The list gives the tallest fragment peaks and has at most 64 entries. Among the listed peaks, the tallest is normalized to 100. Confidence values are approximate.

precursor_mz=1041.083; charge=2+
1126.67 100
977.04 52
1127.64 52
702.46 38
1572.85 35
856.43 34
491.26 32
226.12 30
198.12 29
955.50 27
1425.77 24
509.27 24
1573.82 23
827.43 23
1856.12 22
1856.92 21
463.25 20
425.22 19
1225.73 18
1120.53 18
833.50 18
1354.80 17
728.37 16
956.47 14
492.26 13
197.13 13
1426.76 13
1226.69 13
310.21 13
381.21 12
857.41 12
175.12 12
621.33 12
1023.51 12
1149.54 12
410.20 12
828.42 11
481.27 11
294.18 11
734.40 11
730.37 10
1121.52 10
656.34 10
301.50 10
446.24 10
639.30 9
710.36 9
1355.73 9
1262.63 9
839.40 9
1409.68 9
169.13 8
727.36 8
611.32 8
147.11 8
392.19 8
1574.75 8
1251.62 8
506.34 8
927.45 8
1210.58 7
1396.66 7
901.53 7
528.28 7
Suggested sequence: (cam)-APPSVFAEVPQAQPVLVFK - 0.85
Calculated mass: 2080.1357 Da
Source protein: Aspartate aminotransferase, cytoplasmic (GOT1, P17174)
Position in protein: 2-20
Species: Homo sapiens
Neutral mass: 2080.151 Da
Order taken from the database: P3-S4, P10-A12, P14-V15, L16-V17
Peaks accounted for:
| m/z | ion |
|---|---|
| 1126.67 | y10+ |
| 977.04 | y18++ |
| 702.46 | y6+ |
| 856.43 | b8+ |
| 491.26 | b5-H2O+ |
| 226.12 | b2+ |
| 198.12 | a2+ |
| 955.50 | b9+ |
| 509.27 | b5+ |
| 425.22 | int(PQAQ) |
| 1225.73 | y11+ |
| 197.13 | int(VP) |
| 310.21 | int(PVL) |
| 410.20 | b4+ |
| 294.18 | y2+ |
| 656.34 | b6+ |
| 169.13 | int(VP-CO) |
| 727.36 | b7+ |
| 147.11 | y1+ |
| 392.19 | b4-H2O+ |
| 1251.62 | b12+ |
| 506.34 | y4+ |

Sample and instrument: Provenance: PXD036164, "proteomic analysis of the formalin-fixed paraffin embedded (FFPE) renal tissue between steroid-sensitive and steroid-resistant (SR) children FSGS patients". The origin of the sample is Homo sapiens. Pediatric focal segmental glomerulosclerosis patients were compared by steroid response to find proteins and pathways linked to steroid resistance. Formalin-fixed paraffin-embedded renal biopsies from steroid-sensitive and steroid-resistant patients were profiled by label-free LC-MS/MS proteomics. Sample details: material: kidney biopsy, formalin-fixed paraffin-embedded; clinical group: focal segmental glomerulosclerosis (children). Protein digestion was performed with trypsin. The fragmentation method was HCD, and the measurements were made on Q Exactive HF.